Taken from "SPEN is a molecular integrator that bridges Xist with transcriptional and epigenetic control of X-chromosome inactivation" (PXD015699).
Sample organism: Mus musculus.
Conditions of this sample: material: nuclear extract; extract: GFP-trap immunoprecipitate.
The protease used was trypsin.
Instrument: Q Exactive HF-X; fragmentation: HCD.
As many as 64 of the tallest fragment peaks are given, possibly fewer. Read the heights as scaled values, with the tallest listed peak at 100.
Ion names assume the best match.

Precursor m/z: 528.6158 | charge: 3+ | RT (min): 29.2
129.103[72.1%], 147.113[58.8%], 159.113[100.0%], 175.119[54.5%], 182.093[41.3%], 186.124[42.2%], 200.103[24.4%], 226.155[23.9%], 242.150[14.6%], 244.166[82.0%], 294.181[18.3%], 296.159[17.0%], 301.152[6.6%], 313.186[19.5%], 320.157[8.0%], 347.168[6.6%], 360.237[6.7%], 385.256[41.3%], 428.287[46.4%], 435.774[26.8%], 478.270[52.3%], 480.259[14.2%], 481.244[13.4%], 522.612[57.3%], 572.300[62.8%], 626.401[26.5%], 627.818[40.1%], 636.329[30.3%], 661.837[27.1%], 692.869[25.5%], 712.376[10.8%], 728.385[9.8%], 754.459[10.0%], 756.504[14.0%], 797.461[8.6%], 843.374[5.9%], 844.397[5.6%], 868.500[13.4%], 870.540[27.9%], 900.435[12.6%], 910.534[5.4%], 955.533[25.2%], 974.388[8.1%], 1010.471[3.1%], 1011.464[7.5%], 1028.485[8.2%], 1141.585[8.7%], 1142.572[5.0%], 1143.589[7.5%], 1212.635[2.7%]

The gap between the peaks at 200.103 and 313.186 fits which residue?
The observed gap, 113.083, agrees with the residue mass of leucine or isoleucine (L/I), 113.084.

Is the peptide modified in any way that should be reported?
No, none to report.

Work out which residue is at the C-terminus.
Lysine, symbol K.

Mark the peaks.
129.103 is y1-H2O+, 147.113 is y1+, 182.093 is b2-H2O+, 200.103 is b2+, 226.155 is y2-H2O+, 242.150 is int LQ, 244.166 is y2+, 296.159 is b3-NH3+, 313.186 is b3+, 478.270 is y9++, 480.259 is b5-H2O+, 481.244 is b5-NH3+, 522.612 is precursor-H2O+++, 572.300 is y11++, 627.818 is y12-NH3++, 636.329 is y12++, 661.837 is b13-H2O++, 692.869 is y13++, 728.385 is y14++, 955.533 is y9+, 1143.589 is y11+

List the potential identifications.
- QALQGMPVRNTGSPK | 99%

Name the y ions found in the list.
y1, y2, y9, y11, y12, y13 and y14.

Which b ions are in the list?
b2 and b3.

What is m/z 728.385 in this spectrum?
The identity of the m/z 728.385 peak is y14++: the last 14 residues (ALQGMPVRNTGSPK), charge 2+.

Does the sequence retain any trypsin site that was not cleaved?
No cut occurred after R9, so the count is 1.